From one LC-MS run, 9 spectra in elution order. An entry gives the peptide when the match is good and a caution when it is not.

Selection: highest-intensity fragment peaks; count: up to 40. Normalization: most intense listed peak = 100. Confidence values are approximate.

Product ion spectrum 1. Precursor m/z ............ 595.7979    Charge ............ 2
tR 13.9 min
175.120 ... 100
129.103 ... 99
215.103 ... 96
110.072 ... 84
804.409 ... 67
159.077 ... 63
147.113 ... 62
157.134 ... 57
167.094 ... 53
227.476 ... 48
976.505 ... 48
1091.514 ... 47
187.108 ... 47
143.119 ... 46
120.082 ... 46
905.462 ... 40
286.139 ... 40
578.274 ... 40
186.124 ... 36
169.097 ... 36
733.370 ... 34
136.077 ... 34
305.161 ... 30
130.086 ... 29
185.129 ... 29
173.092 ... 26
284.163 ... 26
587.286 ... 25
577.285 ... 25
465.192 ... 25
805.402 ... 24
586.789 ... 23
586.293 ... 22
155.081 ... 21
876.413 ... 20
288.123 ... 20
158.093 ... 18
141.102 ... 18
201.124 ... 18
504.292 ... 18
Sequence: VDATAETD(cam)LAK 45%; else VDATAE(cam)TDLAK 25%
The peaks do not settle the modification site.
Fragment assignments (first sequence): 147.113 (y1), 733.370 (y6), 804.409 (y7), 905.462 (y8), 976.505 (y9), 1091.514 (y10), 215.103 (b2), 286.139 (b3), 129.103 (y1-H2O), 130.086 (y1-NH3), 201.124 (y2-NH3), 187.108 (a2), 586.789 (precursor-H2O++), 587.286 (precursor-NH3++)

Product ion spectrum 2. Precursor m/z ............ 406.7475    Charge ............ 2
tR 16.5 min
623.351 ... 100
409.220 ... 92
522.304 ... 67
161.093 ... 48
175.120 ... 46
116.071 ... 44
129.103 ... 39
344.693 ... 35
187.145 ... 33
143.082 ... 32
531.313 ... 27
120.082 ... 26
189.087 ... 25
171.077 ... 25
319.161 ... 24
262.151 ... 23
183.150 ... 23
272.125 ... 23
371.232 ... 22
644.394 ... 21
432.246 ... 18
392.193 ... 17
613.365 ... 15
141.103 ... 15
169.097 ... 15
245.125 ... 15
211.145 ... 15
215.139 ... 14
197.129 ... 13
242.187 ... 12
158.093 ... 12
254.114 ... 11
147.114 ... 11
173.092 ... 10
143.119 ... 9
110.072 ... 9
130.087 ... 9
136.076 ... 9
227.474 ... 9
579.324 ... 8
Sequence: APLVLKD(cam) 35%
Fragment assignments: 319.161 (y2), 432.246 (y3), 531.313 (y4), 644.394 (y5), 371.232 (y6++), 169.097 (b2), 141.103 (a2)

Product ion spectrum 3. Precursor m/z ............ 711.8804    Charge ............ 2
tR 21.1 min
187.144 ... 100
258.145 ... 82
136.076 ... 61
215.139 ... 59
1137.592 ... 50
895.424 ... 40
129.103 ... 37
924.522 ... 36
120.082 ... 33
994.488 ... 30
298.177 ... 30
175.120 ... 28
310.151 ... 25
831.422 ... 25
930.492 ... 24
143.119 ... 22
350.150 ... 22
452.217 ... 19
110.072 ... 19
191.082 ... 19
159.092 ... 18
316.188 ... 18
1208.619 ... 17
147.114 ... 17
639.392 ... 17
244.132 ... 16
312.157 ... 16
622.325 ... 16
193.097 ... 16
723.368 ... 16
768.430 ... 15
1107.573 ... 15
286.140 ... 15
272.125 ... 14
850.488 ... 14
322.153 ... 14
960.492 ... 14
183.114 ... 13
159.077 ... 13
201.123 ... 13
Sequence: TLTIVD(cam)TGIGM(ox)TK 35%; else TLTLVD(cam)TGIGM(ox)TK 35%
The I/L forms fit the peaks equally well.
Fragment assignments (first sequence): 147.114 (y1), 452.217 (y4), 622.325 (y6), 723.368 (y7), 895.424 (y8), 994.488 (y9), 1107.573 (y10), 1208.619 (y11), 215.139 (b2), 316.188 (b3), 129.103 (y1-H2O), 831.422 (y8-CH4SO), 930.492 (y9-CH4SO), 298.177 (b3-H2O), 187.144 (a2)

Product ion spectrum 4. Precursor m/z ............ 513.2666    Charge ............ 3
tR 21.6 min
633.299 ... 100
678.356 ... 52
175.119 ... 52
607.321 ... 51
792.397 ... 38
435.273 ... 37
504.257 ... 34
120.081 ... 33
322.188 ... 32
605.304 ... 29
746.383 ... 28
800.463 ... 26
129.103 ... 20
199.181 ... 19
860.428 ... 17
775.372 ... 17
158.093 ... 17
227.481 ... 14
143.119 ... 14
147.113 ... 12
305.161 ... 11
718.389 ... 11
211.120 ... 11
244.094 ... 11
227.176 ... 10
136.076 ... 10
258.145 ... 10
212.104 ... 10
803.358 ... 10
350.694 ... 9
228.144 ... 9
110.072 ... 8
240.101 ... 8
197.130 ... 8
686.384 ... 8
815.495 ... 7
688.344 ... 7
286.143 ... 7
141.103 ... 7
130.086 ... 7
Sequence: ARFEELNAD(cam)LFR 90%
Fragment assignments: 175.119 (y1), 322.188 (y2), 435.273 (y3), 607.321 (y4), 678.356 (y5), 792.397 (y6), 228.144 (b2), 504.257 (b4), 633.299 (b5), 746.383 (b6), 860.428 (b7), 158.093 (y1-NH3), 305.161 (y2-NH3), 775.372 (y6-NH3), 211.120 (b2-NH3), 605.304 (a5), 718.389 (a6), 244.094 (int. AD(cam)), 120.081 (F immonium)

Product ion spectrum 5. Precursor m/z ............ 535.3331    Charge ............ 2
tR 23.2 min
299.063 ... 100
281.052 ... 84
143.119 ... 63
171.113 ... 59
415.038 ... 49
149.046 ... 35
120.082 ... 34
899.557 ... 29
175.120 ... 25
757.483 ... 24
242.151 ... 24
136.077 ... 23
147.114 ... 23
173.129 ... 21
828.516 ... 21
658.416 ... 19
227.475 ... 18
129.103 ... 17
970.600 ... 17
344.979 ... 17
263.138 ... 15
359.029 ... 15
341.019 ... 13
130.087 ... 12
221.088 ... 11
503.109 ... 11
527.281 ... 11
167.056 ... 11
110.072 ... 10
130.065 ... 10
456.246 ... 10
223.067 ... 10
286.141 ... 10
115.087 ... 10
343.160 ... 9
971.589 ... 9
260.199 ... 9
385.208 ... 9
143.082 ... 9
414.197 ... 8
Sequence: VAAAVD(cam)LIIK 65%
Fragment assignments: 147.114 (y1), 260.199 (y2), 658.416 (y5), 757.483 (y6), 828.516 (y7), 899.557 (y8), 970.600 (y9), 171.113 (b2), 242.151 (b3), 129.103 (y1-H2O), 130.087 (y1-NH3), 143.119 (a2), 343.160 (int. AVD(cam)), 385.208 (int. VD(cam)L), 414.197 (int. AAVD(cam)), 456.246 (int. AVD(cam)L)

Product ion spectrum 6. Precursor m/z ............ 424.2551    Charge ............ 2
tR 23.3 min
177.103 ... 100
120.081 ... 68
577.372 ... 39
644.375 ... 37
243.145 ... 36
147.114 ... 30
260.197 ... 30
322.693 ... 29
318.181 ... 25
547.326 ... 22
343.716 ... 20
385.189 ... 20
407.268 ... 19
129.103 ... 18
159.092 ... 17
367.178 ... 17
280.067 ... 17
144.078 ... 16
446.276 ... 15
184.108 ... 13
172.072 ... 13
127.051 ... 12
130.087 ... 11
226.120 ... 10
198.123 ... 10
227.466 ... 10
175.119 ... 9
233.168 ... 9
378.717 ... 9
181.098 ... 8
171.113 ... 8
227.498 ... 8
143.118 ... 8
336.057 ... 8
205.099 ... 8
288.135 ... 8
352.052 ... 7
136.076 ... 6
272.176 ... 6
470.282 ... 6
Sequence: (cam)-NVGIFLK 85%
Fragment assignments: 147.114 (y1), 260.197 (y2), 407.268 (y3), 577.372 (y5), 172.072 (b1), 129.103 (y1-H2O), 130.087 (y1-NH3), 144.078 (a1), 243.145 (a2), 318.181 (int. GIF), 120.081 (F immonium)

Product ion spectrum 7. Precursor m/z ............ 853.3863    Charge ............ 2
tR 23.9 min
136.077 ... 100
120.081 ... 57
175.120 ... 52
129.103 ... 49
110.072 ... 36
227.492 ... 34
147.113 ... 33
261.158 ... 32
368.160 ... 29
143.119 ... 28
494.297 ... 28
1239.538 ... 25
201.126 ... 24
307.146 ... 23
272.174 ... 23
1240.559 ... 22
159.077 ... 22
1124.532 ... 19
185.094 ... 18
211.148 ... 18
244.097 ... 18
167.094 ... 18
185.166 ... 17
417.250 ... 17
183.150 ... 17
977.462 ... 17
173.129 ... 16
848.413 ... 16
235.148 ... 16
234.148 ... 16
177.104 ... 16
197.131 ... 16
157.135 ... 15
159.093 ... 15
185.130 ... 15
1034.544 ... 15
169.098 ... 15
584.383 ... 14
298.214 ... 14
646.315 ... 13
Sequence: FGYVDFESAED(cam)LEK 15%; else FGYVDFESAEDLE(cam)K 10%; else FGYVDFESAE(cam)DLEK 10%
The peaks do not settle the modification site.
Fragment assignments (first sequence): 147.113 (y1), 848.413 (y7), 977.462 (y8), 1124.532 (y9), 1239.538 (y10), 368.160 (b3), 129.103 (y1-H2O), 177.104 (a2), 120.081 (F immonium), 136.077 (Y immonium)

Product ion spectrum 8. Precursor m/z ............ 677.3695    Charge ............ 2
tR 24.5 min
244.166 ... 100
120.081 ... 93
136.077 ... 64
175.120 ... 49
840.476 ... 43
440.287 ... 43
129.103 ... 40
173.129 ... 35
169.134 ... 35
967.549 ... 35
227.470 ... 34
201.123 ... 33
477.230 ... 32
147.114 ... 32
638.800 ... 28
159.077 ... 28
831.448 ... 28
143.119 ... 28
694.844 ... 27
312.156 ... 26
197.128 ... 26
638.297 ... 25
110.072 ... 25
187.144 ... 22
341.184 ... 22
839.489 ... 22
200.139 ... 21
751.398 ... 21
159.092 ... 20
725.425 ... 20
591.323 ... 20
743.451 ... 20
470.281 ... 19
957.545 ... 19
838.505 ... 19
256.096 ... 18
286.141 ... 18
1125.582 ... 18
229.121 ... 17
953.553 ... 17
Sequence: EGSIEID(cam)IPVPK 75%
Fragment assignments: 147.114 (y1), 244.166 (y2), 440.287 (y4), 725.425 (y6), 838.505 (y7), 967.549 (y8), 129.103 (y1-H2O), 256.096 (b3-H2O), 159.077 (a2)

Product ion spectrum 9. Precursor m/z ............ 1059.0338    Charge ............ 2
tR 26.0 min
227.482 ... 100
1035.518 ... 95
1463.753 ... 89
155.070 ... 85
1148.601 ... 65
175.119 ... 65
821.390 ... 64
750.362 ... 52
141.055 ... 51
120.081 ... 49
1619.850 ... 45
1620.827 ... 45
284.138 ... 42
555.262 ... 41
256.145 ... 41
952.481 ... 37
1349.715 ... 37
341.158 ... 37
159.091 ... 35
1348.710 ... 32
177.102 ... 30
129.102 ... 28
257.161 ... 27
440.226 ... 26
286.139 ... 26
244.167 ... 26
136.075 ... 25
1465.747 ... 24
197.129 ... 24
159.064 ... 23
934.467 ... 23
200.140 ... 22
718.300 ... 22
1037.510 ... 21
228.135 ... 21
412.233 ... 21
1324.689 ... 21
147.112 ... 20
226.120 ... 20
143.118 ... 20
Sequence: DVPWGVDSLITLAFQD(cam)QR 70%
Fragment assignments: 175.119 (y1), 750.362 (y5), 821.390 (y6), 934.467 (y7), 1035.518 (y8), 1148.601 (y9), 1348.710 (y11), 1463.753 (y12), 1619.850 (y14), 555.262 (b5), 1349.715 (b13-H2O), 197.129 (int. VP), 256.145 (int. PW-CO), 284.138 (int. PW), 341.158 (int. PWG), 440.226 (int. VPWG), 120.081 (F immonium), 159.091 (W immonium)

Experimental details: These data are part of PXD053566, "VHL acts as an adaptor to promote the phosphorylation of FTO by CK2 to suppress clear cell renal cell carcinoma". The sample was obtained from Homo sapiens. The study asks how loss of the VHL E3 ligase drives clear cell renal cell carcinoma, and proposes that VHL binds the m6A demethylase FTO and acts as an adaptor for CK2 phosphorylation of FTO. Two proteomics runs are deposited, likely from interaction or phosphorylation analysis of cultured cells. Peptides separated by nano-LC and analysed on a Q Exactive HF-X with nanospray ESI; full scan m/z 350-1500 at 60000 resolution, top-40 HCD MS/MS at 15000 resolution, NCE 27%. Digestion: trypsin. Fragmentation = HCD.